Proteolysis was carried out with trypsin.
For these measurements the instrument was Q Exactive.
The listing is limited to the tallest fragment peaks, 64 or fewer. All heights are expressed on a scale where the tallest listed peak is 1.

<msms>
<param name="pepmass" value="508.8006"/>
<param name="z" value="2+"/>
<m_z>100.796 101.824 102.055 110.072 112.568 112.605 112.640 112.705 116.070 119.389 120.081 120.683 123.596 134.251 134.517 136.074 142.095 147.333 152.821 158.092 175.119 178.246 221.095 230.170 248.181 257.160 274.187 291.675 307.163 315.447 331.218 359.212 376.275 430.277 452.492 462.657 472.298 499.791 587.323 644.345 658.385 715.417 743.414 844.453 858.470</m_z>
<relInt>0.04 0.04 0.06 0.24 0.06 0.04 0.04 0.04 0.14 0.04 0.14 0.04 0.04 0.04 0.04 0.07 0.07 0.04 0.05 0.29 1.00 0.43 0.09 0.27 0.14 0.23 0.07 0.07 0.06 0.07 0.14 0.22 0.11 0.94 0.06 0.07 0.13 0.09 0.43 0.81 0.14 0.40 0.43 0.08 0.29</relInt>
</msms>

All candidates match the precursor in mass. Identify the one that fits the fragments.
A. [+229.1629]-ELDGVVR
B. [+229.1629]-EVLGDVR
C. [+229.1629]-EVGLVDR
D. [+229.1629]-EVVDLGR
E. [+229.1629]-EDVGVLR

A fits best.

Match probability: 99%
Marked peaks:
m/z 175.119: y1
m/z 430.277: y4
m/z 644.345: b4
m/z 587.323: b3
m/z 743.414: b5
m/z 715.417: a5
m/z 158.092: y1-NH3
m/z 230.170: tag ion
m/z 257.160: y2-NH3
m/z 359.212: b1
m/z 658.385: y6
m/z 331.218: a1
m/z 472.298: b2
m/z 499.791: prec-H2O(2+)
m/z 274.187: y2
m/z 102.055: Imm-E